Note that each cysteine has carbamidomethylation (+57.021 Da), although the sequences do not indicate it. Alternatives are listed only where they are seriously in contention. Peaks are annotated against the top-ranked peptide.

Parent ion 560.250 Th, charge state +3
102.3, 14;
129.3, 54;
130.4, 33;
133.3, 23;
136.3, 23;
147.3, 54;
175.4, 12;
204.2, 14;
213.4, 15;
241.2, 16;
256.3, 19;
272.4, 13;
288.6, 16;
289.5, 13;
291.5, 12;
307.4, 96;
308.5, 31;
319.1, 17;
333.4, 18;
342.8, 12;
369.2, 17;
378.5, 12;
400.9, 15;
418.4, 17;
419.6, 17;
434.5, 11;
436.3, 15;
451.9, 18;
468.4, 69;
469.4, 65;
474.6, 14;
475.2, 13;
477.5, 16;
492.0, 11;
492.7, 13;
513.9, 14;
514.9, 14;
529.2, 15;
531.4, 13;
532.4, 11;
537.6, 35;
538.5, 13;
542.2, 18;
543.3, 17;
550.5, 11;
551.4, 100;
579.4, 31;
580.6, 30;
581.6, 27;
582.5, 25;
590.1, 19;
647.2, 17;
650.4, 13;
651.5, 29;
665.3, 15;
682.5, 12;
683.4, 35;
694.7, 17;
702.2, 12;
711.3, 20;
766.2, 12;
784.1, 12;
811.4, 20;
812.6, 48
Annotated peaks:
147.3 y1
204.2 y2
579.4 y6
436.3 b7^2
651.5 b11^2
694.7 b12^2
475.2 y5-NH3
241.2 b2-H2O
369.2 b3-H2O
Sequences that fit:
* EEQIHFSNDSNSSGK, probability 0.99
Modifications: none; Molecular formula: C68H103N21O29; Bonds covered: 6 of 14; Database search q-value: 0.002; Order taken from the database: E1-S7, N8-D9, S10-N11

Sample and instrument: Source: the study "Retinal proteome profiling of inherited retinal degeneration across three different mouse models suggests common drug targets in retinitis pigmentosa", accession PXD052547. Organism: Mus musculus. Sample details: material: retina; genotype: RhoP23H/WT heterozygous; health: retinitis pigmentosa model (autosomal dominant). The peptides come from proteins digested with trypsin. Mass spectrometer Orbitrap Fusion Lumos, fragmentation HCD. Low-resolution MS/MS; allow 0.5 m/z on fragment masses.